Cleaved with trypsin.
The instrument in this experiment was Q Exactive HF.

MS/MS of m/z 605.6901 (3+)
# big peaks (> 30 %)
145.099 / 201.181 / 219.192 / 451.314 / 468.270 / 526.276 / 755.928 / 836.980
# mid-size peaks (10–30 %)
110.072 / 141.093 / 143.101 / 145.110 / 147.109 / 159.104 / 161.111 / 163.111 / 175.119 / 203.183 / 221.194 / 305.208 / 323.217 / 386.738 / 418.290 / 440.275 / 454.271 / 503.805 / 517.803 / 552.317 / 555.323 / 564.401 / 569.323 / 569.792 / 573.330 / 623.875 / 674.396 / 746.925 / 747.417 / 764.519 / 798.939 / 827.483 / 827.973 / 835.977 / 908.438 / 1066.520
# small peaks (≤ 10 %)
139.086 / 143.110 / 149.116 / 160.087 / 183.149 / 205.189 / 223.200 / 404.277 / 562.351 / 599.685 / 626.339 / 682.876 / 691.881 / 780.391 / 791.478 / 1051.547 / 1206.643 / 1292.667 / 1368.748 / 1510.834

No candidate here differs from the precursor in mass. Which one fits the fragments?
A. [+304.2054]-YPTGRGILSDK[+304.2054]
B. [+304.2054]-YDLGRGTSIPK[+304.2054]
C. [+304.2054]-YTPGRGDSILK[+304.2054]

C = [+304.2054]-YTPGRGDSILK[+304.2054].

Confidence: very strong
Assignments:
440.275  y5²⁺
451.314  y1
468.270  b1
526.276  b7²⁺
564.401  y2
569.323  b2
569.792  b8²⁺
599.685  parent-H2O³⁺
623.875  y9²⁺
626.339  b9²⁺
674.396  y10²⁺
682.876  b10²⁺
764.519  y4
1051.547  b7